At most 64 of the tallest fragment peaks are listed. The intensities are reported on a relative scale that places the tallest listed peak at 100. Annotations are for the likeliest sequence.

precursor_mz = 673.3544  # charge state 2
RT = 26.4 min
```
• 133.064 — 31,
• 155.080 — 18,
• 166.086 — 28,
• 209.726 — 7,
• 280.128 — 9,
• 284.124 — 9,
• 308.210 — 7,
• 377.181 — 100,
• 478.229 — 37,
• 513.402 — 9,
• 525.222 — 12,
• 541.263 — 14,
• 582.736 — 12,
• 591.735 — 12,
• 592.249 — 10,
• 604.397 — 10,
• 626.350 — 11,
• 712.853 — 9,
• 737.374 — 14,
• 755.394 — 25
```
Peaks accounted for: 166.086 -> y1 +F | 280.128 -> y3 +GG | 377.181 -> y4 +P | 478.229 -> y5 +T | 755.394 -> b8 | 737.374 -> b8-H2O | 155.080 -> int(PG) | 284.124 -> int(PAD) | 541.263 -> int(PADSGL)
Best hit: ITPADSGLITPGGF
Estimated probability: 90%
Mods: none
Molecular formula: C61H96N14O20
Share of listed intensity explained: 66%
Backbone bonds with an ion: 5 of 13
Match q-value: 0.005
Protein: Splicing factor 3B subunit 2 (Sf3b2, Q3UJB0)
Residues: 721-734
Organism: Mus musculus
Precursor neutral mass: 1344.694 Da

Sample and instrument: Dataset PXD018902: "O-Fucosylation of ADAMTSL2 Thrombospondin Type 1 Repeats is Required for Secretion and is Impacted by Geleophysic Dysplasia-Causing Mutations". The sample was taken from Mus musculus. Recorded for this sample: strain: HEK293T (expression host); material: purified recombinant ADAMTSL2-Myc-6xHis protein. Protein cleavage by chymotrypsin. Run on Q Exactive, fragmented with HCD.